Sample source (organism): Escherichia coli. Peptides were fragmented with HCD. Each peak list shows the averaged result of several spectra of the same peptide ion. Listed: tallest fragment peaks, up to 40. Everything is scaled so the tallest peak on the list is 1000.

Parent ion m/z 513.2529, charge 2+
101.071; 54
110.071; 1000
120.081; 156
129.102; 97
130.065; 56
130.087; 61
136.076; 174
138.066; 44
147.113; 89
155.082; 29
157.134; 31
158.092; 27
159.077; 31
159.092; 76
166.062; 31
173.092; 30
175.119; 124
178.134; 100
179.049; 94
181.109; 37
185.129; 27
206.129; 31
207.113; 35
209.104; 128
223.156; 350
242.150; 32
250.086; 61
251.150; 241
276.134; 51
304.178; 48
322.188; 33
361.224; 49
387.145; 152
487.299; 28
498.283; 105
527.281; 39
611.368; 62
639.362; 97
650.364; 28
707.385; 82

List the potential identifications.
1. HLAGFIHAC[Carbamidomethyl] - 0.99

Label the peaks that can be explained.
Imm-H = 110.071, a2+ = 223.156, b2+ = 251.150, Imm-F = 120.081, y3+ = 387.145, int(HA) = 209.104, b6+ = 639.362, y1+ = 179.049, a6+ = 611.368, y2+ = 250.086, int(AGF) = 276.134, b3-H2O+ = 304.178, int(HA-CO) = 181.109, b3+ = 322.188, int(LAG) = 242.150, int(LA-CO) = 157.134, int(LA) = 185.129